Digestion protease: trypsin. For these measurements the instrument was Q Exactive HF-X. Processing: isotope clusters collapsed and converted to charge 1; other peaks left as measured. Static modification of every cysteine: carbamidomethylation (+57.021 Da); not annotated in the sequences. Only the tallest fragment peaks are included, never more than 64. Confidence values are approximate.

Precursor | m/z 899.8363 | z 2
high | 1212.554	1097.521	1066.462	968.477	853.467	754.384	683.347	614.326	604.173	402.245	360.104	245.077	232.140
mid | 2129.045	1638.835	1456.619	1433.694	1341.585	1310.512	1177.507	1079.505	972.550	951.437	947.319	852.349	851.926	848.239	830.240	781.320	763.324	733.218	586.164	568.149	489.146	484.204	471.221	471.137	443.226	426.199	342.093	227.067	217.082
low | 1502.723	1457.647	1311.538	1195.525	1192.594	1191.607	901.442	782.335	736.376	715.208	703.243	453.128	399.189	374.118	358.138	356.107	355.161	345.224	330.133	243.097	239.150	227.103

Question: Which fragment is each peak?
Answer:
m/z 232.140: y2 +GR
m/z 345.224: y3 +L
m/z 402.245: y4 +G
m/z 614.326: y6 +PD
m/z 781.320: y7 +S(ph)
m/z 852.349: y8 +A
m/z 951.437: y9 +V
m/z 1066.462: y10 +D
m/z 1310.512: y12 +DE
m/z 245.077: b2 +DE
m/z 360.104: b3 +D
m/z 489.146: b4 +E
m/z 604.173: b5 +D
m/z 733.218: b6 +E
m/z 848.239: b7 +D
m/z 947.319: b8 +V
m/z 683.347: y7-H3PO4
m/z 763.324: y7-H2O
m/z 754.384: y8-H3PO4
m/z 968.477: y10-H3PO4
m/z 1097.521: y11-H3PO4
m/z 1212.554: y12-H3PO4
m/z 1341.585: y13-H3PO4
m/z 1456.619: y14-H3PO4
m/z 227.067: b2-H2O
m/z 342.093: b3-H2O
m/z 471.137: b4-H2O
m/z 586.164: b5-H2O
m/z 715.208: b6-H2O
m/z 830.240: b7-H2O
m/z 217.082: a2
m/z 356.107: internal-EDE-H2O
m/z 374.118: internal-EDE

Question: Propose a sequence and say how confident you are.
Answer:
#1 DEDEDEDVAS(ph)PDGLGR (0.99)

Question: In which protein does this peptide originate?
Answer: Zinc finger and BTB domain-containing protein 7A (ZBTB7A, O95365), residues 540 to 555.

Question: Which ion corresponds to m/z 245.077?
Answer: The ion at m/z 245.077 is b2, corresponding to the first 2 residues (DE), charge 1+.